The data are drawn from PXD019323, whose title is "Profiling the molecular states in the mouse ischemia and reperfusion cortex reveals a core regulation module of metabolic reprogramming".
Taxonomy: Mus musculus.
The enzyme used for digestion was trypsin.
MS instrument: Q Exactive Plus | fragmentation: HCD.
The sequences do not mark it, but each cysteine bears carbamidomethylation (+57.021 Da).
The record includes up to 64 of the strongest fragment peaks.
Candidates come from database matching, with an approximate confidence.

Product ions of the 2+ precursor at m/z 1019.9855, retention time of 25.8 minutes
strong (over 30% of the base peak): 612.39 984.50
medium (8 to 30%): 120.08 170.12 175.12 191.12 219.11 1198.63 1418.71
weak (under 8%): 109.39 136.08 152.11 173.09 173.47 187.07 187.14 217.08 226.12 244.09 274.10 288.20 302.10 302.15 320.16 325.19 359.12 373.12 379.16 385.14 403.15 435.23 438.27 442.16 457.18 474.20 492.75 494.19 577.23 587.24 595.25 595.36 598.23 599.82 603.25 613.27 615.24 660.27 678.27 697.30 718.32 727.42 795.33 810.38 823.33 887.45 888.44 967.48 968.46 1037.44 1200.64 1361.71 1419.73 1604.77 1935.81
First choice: FATDGEGYK[+86.0368]PCDPQVIR
Assignment confidence: 90%
Formula: C89H135N23O30S | Calculated mass: 2037.9466 Da | Error: +4.8 ppm | Intensity explained: 84% | Backbone bonds with an ion: 12 of 16 | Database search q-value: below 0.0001 | Protein: Spectrin beta chain, non-erythrocytic 1 (Sptbn1, Q62261) | Order not shown by the fragments: F1-A2, G5-E6, P13-V15
Peak labels: 120.08 = Imm-F, 136.08 = Imm-Y, 173.09 = AT internal, 175.12 = y1, 187.07 = GE internal, 191.12 = a2, 217.08 = TD internal, 219.11 = b2, 226.12 = PQ internal, 244.09 = GEG internal, 274.10 = TDG internal, 288.20 = y2, 302.10 = DGE internal, 302.15 = b3-H2O, 320.16 = b3, 325.19 = PQV internal, 359.12 = DGEG internal, 373.12 = PCD internal, 403.15 = TDGE internal, 435.23 = GYK[+86.0368] internal, 438.27 = PQVI internal, 474.20 = b5-H2O, 492.75 = y8++, 595.36 = y5-NH3, 598.23 = PCDPQ internal, 599.82 = y9++, 603.25 = b6-H2O, 612.39 = y5, 660.27 = b7-H2O, 678.27 = b7, 697.30 = PCDPQV internal, 727.42 = y6, 823.33 = b8-H2O, 887.45 = y7, 967.48 = y8-NH3, 984.50 = y8, 1037.44 = b9-H2O, 1198.63 = y9, 1361.71 = y10, 1418.71 = y11, 1604.77 = y13